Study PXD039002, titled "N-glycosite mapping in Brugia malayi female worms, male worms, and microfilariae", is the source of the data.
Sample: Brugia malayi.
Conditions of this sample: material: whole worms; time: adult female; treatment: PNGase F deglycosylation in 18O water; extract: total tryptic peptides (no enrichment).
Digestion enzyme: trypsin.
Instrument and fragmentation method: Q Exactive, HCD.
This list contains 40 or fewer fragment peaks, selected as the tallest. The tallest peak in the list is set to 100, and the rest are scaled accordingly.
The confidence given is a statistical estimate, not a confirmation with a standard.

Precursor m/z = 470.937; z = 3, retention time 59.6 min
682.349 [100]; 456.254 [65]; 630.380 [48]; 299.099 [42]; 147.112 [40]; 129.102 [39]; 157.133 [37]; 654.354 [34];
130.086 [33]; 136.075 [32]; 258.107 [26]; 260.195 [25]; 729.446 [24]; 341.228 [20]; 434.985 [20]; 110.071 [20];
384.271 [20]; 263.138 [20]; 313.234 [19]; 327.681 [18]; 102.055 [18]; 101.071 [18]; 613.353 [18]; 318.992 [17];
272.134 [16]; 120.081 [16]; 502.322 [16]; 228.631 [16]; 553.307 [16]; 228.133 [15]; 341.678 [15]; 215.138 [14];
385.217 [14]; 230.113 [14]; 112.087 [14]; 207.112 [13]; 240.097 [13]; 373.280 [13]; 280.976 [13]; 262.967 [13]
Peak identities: 101.071 Q immonium, 102.055 E immonium, 112.087 R-NH3 immonium, 129.102 y1-H2O, 130.086 y1-NH3, 147.112 y1, 157.133 a2, 228.133 internal-VQ, 228.631 b4^2, 230.113 internal-QE-CO, 240.097 internal-QE-H2O, 258.107 internal-QE, 260.195 y2, 272.134 internal-RD, 313.234 a3, 341.228 b3, 341.678 b6^2, 373.280 y3, 385.217 internal-LRD, 456.254 b4, 502.322 y4, 553.307 b5, 613.353 y5-NH3, 630.380 y5, 654.354 a6, 682.349 b6, 729.446 y6
Proposed peptide: ALRDPEVQEILK
ID confidence: secure
Modifications: none
Monoisotopic mass: 1409.7878 Da
Share of listed intensity explained: 74%
Stretches of unproven order: A1-R3